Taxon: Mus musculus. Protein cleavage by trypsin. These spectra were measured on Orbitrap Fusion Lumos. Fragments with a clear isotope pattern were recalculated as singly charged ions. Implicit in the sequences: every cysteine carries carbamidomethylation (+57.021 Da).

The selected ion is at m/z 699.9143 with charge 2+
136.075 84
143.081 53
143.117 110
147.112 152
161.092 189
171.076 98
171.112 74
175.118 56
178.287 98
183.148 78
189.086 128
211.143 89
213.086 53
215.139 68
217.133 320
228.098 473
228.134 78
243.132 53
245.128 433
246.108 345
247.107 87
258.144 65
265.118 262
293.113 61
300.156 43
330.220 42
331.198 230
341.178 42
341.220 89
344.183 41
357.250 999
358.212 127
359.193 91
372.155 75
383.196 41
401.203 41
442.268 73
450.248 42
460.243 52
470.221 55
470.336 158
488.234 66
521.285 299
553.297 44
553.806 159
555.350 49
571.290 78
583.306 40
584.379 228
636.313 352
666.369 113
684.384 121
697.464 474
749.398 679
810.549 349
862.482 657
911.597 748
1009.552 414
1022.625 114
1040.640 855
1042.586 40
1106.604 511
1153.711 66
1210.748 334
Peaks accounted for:
y1 +K 147.112
y3 +PI 357.250
y4 +I 470.336
y5 +N 584.379
y6 +L 697.464
y7 +L 810.549
y8 +T 911.597
y9 +E 1040.640
y10 +L 1153.711
y11 +G 1210.748
b2 +TS 189.086
b3 +G 246.108
b4 +L 359.193
b5 +E 488.234
b10 1042.586
y9-H2O 1022.625
b2-H2O 171.076
b3-H2O 228.098
b4-H2O 341.178
b5-H2O 470.221
a2 161.092
a4 331.198
a5 460.243
internal GL-CO 143.117
internal GL 171.112
internal IP-CO 183.148
internal IP 211.143
internal TL 215.139
internal LN 228.134
internal SGL 258.144
internal GLE 300.156
internal LLN 341.220
internal LET 344.183
internal GLET 401.203
internal TLLN 442.268
Rank 1: TSGLETLLNIPIK (99%)
Mods: none; Monoisotopic mass: 1397.8130 Da; Precursor mass error: +0.8 ppm; Explained intensity: 57%; Precursor neutral mass: 1397.814 Da; Residues whose order the peaks leave open: T1-S2, P11-I12